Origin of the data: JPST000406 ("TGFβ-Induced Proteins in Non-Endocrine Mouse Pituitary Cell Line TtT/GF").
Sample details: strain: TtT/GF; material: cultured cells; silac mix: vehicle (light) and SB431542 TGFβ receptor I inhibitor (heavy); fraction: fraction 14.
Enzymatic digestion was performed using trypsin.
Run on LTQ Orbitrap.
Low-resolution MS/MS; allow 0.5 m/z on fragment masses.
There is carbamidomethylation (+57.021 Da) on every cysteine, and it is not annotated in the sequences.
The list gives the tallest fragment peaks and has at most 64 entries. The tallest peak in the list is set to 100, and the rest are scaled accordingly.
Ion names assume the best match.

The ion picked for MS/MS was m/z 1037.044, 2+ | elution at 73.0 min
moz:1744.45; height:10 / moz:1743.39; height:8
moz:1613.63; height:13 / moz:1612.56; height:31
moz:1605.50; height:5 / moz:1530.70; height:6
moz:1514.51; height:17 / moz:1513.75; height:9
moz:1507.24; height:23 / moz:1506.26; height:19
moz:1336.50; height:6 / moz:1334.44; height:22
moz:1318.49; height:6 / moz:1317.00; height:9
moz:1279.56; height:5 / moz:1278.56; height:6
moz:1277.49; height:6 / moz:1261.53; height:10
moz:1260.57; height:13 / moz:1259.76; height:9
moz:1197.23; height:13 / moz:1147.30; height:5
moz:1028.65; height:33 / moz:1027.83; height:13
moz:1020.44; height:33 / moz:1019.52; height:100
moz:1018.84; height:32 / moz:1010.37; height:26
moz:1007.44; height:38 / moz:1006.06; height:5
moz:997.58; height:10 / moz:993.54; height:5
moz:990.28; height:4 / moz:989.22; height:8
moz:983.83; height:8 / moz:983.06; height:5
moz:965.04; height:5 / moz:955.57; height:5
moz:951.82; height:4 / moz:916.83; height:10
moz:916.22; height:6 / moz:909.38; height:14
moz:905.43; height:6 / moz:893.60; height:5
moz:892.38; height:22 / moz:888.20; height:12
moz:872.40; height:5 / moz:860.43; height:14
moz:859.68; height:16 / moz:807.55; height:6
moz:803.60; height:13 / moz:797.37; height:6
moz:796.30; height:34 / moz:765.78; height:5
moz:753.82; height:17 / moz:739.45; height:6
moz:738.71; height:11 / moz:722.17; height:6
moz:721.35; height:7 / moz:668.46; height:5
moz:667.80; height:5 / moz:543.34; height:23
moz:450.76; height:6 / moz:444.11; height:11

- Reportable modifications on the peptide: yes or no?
  Yes. Modification entry: a heavy SILAC label on K18.

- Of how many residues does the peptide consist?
  18 amino acid residues.

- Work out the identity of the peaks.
  y7 796.30; b15-17 1612.56; y4 543.34; y11 or b12 1334.44; y8-17 892.38; y13 1506.26; y13^2+ 753.82; y15^2+ 859.68; y8 909.38; precursor-18^2+ 1027.83; b15-17 isotope 1613.63; y14^2+ 803.60; y10 1197.23; b11-17 1260.57; y3 444.11; y16^2+ 916.83; b11-17 isotope 1261.53; b14-17 1513.75; b11 1277.49; b14 1530.70; b11 isotope 1278.56; y7 isotope 797.37; b10-17 1147.30; y14 1605.50; b14^2+ 765.78

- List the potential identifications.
  QLILVGDHCQLGPVVMCK[+6.0201], 99%

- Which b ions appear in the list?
  b11 and b14.

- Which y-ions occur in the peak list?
  y3, y4, y7, y8, y10, y13, y14, y15 and y16.